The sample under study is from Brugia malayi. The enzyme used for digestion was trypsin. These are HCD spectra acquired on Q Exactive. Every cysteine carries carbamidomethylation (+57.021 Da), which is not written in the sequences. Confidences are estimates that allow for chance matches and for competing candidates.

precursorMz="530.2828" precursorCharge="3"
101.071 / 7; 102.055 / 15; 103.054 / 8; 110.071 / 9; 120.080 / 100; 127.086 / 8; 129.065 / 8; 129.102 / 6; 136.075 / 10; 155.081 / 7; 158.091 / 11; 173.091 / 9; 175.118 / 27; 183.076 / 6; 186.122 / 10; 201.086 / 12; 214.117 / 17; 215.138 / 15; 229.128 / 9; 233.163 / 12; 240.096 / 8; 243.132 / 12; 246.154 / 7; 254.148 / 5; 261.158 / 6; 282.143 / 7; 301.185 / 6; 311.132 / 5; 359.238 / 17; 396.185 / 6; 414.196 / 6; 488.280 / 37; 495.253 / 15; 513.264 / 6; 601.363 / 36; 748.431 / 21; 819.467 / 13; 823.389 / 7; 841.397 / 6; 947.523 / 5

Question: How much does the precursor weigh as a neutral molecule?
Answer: 1587.827 Da, which is the difference m/z − 1.00728 multiplied by 3.

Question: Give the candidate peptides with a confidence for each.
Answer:
  EAVNVEQAFIEIAR [0.99]

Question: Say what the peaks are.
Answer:
immonium Q: 101.071
a1: 102.055
immonium F: 120.080
y1-NH3: 158.091
a2: 173.091
y1: 175.118
b2-H2O: 183.076
VN-CO internal: 186.122
b2: 201.086
VN internal: 214.117
IE-CO internal: 215.138
y2-NH3: 229.128
FI-CO internal: 233.163
IE internal: 243.132
y2: 246.154
FI internal: 261.158
b3-H2O: 282.143
y5++: 301.185
y3: 359.238
b4-H2O: 396.185
b4: 414.196
y4: 488.280
b5-H2O: 495.253
b5: 513.264
y5: 601.363
y6: 748.431
y7: 819.467
b8-H2O: 823.389
b8: 841.397
y8: 947.523

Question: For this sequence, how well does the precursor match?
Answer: With a calculated m/z of 530.2825, the error comes to +0.6 ppm.